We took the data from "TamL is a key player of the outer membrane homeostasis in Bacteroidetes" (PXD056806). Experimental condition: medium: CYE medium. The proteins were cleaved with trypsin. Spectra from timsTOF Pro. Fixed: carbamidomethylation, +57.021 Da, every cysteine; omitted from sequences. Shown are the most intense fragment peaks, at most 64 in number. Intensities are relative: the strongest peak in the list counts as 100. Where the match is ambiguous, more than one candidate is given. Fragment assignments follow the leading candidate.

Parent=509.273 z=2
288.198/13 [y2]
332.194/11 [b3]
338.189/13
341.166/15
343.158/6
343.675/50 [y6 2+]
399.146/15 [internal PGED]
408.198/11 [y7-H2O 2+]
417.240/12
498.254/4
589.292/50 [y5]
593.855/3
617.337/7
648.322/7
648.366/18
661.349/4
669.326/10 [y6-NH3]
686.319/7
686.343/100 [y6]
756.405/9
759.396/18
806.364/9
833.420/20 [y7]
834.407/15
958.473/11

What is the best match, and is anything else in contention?
AIFPGEDIR (confidence 99%)

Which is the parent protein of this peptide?
Adenosine 5'-phosphosulfate reductase (cysH, A0A1J7BW77), residues 207 to 215.

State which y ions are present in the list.
y2, y5, y6 and y7.